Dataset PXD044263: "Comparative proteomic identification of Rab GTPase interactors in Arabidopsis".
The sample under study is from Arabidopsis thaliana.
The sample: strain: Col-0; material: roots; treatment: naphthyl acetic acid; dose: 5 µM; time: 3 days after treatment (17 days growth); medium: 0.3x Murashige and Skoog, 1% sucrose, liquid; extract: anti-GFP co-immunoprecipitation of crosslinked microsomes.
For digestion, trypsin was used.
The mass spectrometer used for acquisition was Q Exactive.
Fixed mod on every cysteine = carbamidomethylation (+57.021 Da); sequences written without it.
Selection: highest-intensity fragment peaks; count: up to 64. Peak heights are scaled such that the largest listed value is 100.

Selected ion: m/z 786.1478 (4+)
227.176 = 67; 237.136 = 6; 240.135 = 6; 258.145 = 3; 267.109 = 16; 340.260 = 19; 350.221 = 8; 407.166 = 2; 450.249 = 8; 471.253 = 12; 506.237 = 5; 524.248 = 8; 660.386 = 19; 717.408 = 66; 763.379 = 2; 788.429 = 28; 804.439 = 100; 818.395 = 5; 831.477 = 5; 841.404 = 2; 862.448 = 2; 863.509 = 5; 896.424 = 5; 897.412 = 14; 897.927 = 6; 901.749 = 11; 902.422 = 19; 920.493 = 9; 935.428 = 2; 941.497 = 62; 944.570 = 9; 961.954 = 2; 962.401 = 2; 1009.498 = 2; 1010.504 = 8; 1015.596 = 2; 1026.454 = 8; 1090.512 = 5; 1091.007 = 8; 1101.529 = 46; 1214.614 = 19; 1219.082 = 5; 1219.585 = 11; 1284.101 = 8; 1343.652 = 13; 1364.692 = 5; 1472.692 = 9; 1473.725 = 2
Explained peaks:
| m/z | ion |
|---|---|
| 450.249 | y3 |
| 660.386 | y5 |
| 717.408 | y6 |
| 804.439 | y7 |
| 941.497 | y8 |
| 471.253 | y8^2 |
| 1101.529 | y9 |
| 1214.614 | y10 |
| 1343.652 | y11 |
| 1472.692 | y12 |
| 818.395 | y13^2 |
| 897.412 | y15^2 |
| 961.954 | y16^2 |
| 1026.454 | y17^2 |
| 1090.512 | y18^2 |
| 1219.082 | y21^2 |
| 901.749 | y23^3 |
| 227.176 | b2 |
| 340.260 | b3 |
| 863.509 | b8 |
| 944.570 | b9-H2O |
| 237.136 | VH internal |
| 240.135 | KE-H2O internal |
| 258.145 | KE internal |
| 267.109 | HE internal |
| 350.221 | LVH internal |
| 1091.007 | y18^2+i |
| 1219.585 | y21^2+i |
Assignment: ILLVHEGTVKEEGTYEELCHSGPLFQR
Conf.: very high
Modified residues: only the fixed ones; Chemical formula: C139H217N37O44S; Calculated monoisotopic mass: 3140.5601 Da; Error: +0.6 ppm; Matched intensity: 82%